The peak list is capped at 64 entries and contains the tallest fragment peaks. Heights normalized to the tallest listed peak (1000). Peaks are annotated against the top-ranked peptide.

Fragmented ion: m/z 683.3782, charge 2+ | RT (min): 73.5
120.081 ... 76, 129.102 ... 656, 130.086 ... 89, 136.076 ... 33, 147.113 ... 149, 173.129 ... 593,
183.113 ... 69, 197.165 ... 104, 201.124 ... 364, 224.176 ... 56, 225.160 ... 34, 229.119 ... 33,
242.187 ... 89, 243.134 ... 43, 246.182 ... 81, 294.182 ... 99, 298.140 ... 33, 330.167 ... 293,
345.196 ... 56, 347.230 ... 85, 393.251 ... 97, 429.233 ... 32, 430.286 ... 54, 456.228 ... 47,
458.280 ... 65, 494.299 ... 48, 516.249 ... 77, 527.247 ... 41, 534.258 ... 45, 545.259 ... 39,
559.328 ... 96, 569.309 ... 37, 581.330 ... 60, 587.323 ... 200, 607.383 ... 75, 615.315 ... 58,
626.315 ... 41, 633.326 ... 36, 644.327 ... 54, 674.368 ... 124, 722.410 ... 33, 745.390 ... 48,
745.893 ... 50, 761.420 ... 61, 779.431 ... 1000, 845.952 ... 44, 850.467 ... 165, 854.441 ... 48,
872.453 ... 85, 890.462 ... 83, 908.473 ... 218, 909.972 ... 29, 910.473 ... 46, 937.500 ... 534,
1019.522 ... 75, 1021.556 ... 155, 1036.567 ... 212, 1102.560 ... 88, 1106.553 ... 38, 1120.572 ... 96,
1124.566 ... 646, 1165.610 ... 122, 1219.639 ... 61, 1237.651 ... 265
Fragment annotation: 147.113 -> y1 +K, 246.182 -> y2 +V, 347.230 -> y3 +T, 494.299 -> y4 +F, 581.330 -> y5 +S, 779.431 -> y7 +PT, 908.473 -> y8 +E, 1021.556 -> y9 +L, 1124.566 -> y10 +C, 1237.651 -> y11 +L, 242.187 -> b2 +KL, 345.196 -> b3 +C, 458.280 -> b4 +L, 587.323 -> b5 +E, 872.453 -> b8 +PTS, 1019.522 -> b9 +F, 1120.572 -> b10 +T, 1219.639 -> b11 +V, 129.102 -> y1-H2O, 130.086 -> y1-NH3, 761.420 -> y7-H2O, 890.462 -> y8-H2O, 1106.553 -> y10-H2O, 224.176 -> b2-H2O, 225.160 -> b2-NH3, 569.309 -> b5-H2O, 854.441 -> b8-H2O, 1102.560 -> b10-H2O, 430.286 -> a4, 559.328 -> a5, 674.368 -> p-H2O(2+), 173.129 -> internal TV-CO, 183.113 -> internal TV-H2O, 201.124 -> internal TV, 243.134 -> internal LE, 534.258 -> internal PTSFT, 633.326 -> internal PTSFTV, 120.081 -> imm. F
Assignment: KLCLEPTSFTVK
Estimated confidence: 0.99
PTMs: none
Theoretical neutral mass: 1364.7374 Da
Cleavages seen: 10 of 11
Neutral mass: 1364.742 Da
Residues the ladder does not order: P6-T7

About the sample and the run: Taxon: Lathyrus oleraceus. Recorded for this sample: material: chloroplast membrane fraction; extract: sucrose gradient membrane fraction, in-gel tryptic digest. For digestion, trypsin was used. The measurements were made on Orbitrap Eclipse.